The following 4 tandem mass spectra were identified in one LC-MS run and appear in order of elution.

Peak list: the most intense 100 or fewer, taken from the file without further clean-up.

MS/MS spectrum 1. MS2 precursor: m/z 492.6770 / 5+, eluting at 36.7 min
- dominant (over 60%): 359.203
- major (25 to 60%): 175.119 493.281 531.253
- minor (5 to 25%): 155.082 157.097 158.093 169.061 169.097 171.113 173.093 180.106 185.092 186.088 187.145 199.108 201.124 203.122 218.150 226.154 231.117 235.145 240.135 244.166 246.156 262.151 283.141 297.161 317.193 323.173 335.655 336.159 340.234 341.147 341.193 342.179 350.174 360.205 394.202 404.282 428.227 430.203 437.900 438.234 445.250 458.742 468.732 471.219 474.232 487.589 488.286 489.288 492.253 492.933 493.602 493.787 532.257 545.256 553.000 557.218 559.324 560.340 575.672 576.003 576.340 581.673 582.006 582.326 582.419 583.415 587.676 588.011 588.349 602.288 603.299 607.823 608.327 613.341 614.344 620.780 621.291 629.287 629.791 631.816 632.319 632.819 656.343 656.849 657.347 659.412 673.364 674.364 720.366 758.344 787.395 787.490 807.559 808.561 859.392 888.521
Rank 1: KRVVVPKPGAGKPSAGGSSPAGDPSR, 0.90
Mods: none | Protein match: Translation initiation factor IF-2 (infB, Q5LWL4) | Position in protein: 39-64 | Neutral mass: 2458.349 Da
Fragment annotation: 158.093 is y1-NH3, 175.119 is y1, 180.106 is y3^2+, 186.088 is internal GAG, 262.151 is y2, 283.141 is internal PGAG, 340.234 is b6^2+, 341.147 is internal PAGD, 341.193 is y3-H2O, 342.179 is y3-NH3, 350.174 is y7^2+, 359.203 is y3, 360.205 is y3 13C, 404.282 is b7^2+, 474.232 is y4, 531.253 is y5, 532.257 is y5 13C, 587.676 is b19^3+, 588.011 is b19^3+ 13C, 588.349 is b19^3+ 13C2, 602.288 is y6, 807.559 is b7, 808.561 is b7 13C

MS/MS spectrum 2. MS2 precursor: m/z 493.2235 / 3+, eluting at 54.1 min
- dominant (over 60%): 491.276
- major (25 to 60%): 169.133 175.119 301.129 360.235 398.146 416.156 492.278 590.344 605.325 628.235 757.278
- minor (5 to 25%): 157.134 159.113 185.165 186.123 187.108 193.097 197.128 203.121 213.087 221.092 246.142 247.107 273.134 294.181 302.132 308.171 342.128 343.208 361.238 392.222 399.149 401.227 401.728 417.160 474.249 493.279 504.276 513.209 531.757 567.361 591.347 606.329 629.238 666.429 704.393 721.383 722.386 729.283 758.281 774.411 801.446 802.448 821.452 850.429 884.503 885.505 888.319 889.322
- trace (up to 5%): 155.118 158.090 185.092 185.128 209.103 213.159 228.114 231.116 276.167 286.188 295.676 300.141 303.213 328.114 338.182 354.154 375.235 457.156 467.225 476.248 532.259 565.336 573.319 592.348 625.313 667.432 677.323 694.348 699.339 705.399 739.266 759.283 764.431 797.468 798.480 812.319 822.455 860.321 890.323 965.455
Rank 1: HYDPDEMVMGKR, 0.99
Mods: none | Protein match: Xylose isomerase (xylA, Q5LV46) | Position in protein: 26-37 | Neutral mass: 1476.649 Da
Fragment annotation: 158.090 is y1-NH3, 175.119 is y1, 185.092 is internal DP-CO, 186.123 is internal GK, 203.121 is internal MV-CO, 213.087 is internal DP, 231.116 is internal MV, 246.142 is y4^2+, 273.134 is a2, 286.188 is y2-NH3, 295.676 is y5^2+, 301.129 is b2, 302.132 is b2 13C, 303.213 is y2, 328.114 is internal DPD, 342.128 is internal PDE, 343.208 is y3-NH3, 360.235 is y3, 361.238 is y3 13C, 398.146 is b3-H2O, 399.149 is b3-H2O 13C, 416.156 is b3, 417.160 is b3 13C, 457.156 is internal DPDE, 474.249 is y4-NH3, 491.276 is y4, 492.278 is y4 13C, 493.279 is y4 13C2, 513.209 is b4, 531.757 is y9^2+, 532.259 is y9^2+ 13C, 573.319 is y5-NH3, 590.344 is y5, 591.347 is y5 13C, 592.348 is y5 13C2, 628.235 is b5, 629.238 is b5 13C, 721.383 is y6, 722.386 is y6 13C, 729.283 is a6, 739.266 is b6-H2O, 757.278 is b6, 758.281 is b6 13C, 759.283 is b6 13C2, 850.429 is y7, 860.321 is a7, 888.319 is b7, 889.322 is b7 13C, 890.323 is b7 13C2, 965.455 is y8
Likely interfering peptide: AIPVTEVTR [z=2] - 185.128 is b2, 276.167 is y2, 375.235 is y3, 504.276 is y4, 605.325 is y5, 704.393 is y6, 801.446 is y7

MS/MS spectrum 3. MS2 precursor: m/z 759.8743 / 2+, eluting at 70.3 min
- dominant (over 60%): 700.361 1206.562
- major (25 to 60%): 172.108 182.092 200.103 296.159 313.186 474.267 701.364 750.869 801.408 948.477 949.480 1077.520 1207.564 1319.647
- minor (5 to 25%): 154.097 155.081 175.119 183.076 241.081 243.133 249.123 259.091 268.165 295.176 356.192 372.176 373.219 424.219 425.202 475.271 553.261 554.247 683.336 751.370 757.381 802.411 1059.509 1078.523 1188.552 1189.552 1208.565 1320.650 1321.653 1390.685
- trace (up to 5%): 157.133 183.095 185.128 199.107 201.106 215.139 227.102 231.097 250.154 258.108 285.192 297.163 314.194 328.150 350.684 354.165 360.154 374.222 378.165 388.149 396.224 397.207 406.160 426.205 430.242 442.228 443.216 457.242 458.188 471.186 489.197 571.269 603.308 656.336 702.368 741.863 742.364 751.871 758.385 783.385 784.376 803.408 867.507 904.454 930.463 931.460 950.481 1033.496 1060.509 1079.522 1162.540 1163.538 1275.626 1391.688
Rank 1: QAIEEFTPETPTR, 0.99
Mods: none | Protein match: Glucose-6-phosphate 1-dehydrogenase (zwf-2, Q5LP19) | Position in protein: 65-77 | Neutral mass: 1517.734 Da
Fragment annotation: 157.133 is internal AI-CO, 172.108 is a2, 175.119 is y1, 182.092 is b2-H2O, 183.076 is b2-NH3, 183.095 is b2-H2O 13C, 185.128 is internal AI, 199.107 is internal TP, 200.103 is b2, 201.106 is b2 13C, 215.139 is internal IE-CO, 227.102 is internal PE, 231.097 is internal ET, 241.081 is internal EE-H2O, 243.133 is internal IE, 249.123 is internal FT, 259.091 is internal EE, 285.192 is a3, 295.176 is b3-H2O, 296.159 is b3-NH3, 297.163 is b3-NH3 13C, 313.186 is b3, 328.150 is internal TPE, 350.684 is y6^2+, 354.165 is internal IEE-H2O, 356.192 is y3-NH3, 360.154 is internal EFT-H2O, 372.176 is internal IEE, 373.219 is y3, 374.222 is y3 13C, 378.165 is internal EFT, 388.149 is internal EEF-H2O, 406.160 is internal EEF, 424.219 is b4-H2O, 425.202 is b4-NH3, 426.205 is b4-NH3 13C, 442.228 is b4, 443.216 is internal AIEE, 457.242 is y4-NH3, 474.267 is y4, 475.271 is y4 13C, 553.261 is b5-H2O, 554.247 is b5-NH3, 571.269 is b5, 603.308 is y5, 683.336 is y6-NH3, 700.361 is y6, 701.364 is y6 13C, 702.368 is y6 13C2, 750.869 is p-H2O^2+, 751.370 is p-H2O^2+ 13C, 751.871 is p-H2O^2+ 13C2, 784.376 is y7-NH3, 801.408 is y7, 802.411 is y7 13C, 803.408 is y7 13C2, 930.463 is y8-H2O, 931.460 is y8-H2O 13C, 948.477 is y8, 949.480 is y8 13C, 950.481 is y8 13C2, 1059.509 is y9-H2O, 1060.509 is y9-H2O 13C, 1077.520 is y9, 1078.523 is y9 13C, 1079.522 is y9 13C2, 1188.552 is y10-H2O, 1189.552 is y10-H2O 13C, 1206.562 is y10, 1207.564 is y10 13C, 1208.565 is y10 13C2, 1319.647 is y11, 1320.650 is y11 13C, 1321.653 is y11 13C2, 1390.685 is y12, 1391.688 is y12 13C

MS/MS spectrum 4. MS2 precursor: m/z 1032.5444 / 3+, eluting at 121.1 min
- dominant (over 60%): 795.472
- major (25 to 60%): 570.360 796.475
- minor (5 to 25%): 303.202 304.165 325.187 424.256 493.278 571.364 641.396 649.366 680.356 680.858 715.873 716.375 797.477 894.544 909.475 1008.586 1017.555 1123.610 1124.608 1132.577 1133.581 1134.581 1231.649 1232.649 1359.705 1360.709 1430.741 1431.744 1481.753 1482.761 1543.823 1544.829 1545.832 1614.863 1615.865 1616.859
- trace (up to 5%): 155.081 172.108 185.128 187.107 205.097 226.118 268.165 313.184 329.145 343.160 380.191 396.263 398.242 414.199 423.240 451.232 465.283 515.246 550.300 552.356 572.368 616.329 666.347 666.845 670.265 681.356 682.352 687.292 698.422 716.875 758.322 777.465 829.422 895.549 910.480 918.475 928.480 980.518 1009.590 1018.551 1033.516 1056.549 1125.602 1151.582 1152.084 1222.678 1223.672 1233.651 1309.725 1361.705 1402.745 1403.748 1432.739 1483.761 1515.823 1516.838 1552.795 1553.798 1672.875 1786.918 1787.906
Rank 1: FGVFPDRVVDVQALAGDSVDNVPGAPGIGVK, 0.99
Mods: none | Protein match: DNA polymerase I (polA, Q5LLS7) | Position in protein: 175-205 | Neutral mass: 3094.611 Da
Fragment annotation: 155.081 is internal PG, 185.128 is internal AL, 187.107 is internal SV, 205.097 is b2, 226.118 is internal PGA, 268.165 is internal PGI, 303.202 is y3, 304.165 is b3, 313.184 is internal QAL, 325.187 is internal VPGA, 329.145 is internal VDN, 343.160 is internal DVQ, 380.191 is internal PGAPG, 398.242 is y9^2+, 414.199 is internal DVQA, 423.240 is a4, 424.256 is internal PGIGV, 451.232 is b4, 493.278 is internal PGAPGI, 570.360 is y6, 571.364 is y6 13C, 572.368 is y6 13C2, 616.329 is b11^2+, 641.396 is y7, 680.356 is b12^2+, 680.858 is b12^2+ 13C, 681.356 is b12^2+ 13C2, 682.352 is internal PDRVVD, 698.422 is y8, 715.873 is b13^2+, 716.375 is b13^2+ 13C, 716.875 is b13^2+ 13C2, 795.472 is y9, 796.475 is y9 13C, 797.477 is y9 13C2, 894.544 is y10, 895.549 is y10 13C, 918.475 is b8, 928.480 is b18-H2O^2+, 1008.586 is y11, 1009.590 is y11 13C, 1017.555 is b9, 1018.551 is b9 13C, 1123.610 is y12, 1124.608 is y12 13C, 1125.602 is y12 13C2, 1132.577 is b10, 1133.581 is b10 13C, 1134.581 is b10 13C2, 1222.678 is y13, 1223.672 is y13 13C, 1231.649 is b11, 1232.649 is b11 13C, 1233.651 is b11 13C2, 1359.705 is b12, 1360.709 is b12 13C, 1361.705 is b12 13C2, 1402.745 is a13, 1403.748 is a13 13C, 1430.741 is b13, 1431.744 is b13 13C, 1432.739 is b13 13C2, 1481.753 is y16, 1482.761 is y16 13C, 1483.761 is y16 13C2, 1515.823 is a14, 1516.838 is a14 13C, 1543.823 is b14, 1544.829 is b14 13C, 1545.832 is b14 13C2, 1552.795 is y17, 1553.798 is y17 13C, 1614.863 is b15, 1615.865 is b15 13C, 1616.859 is b15 13C2, 1786.918 is b17, 1787.906 is b17 13C

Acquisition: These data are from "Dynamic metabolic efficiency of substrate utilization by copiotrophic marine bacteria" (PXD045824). Organisms in this study: Alteromonas macleodii and Ruegeria pomeroyi DSS-3. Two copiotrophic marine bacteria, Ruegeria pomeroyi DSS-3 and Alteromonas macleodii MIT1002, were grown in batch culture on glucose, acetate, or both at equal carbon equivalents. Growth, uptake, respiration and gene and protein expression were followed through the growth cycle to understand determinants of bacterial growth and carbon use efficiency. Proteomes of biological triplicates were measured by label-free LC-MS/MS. The peptides come from proteins digested with trypsin. The spectra were recorded on Orbitrap Fusion.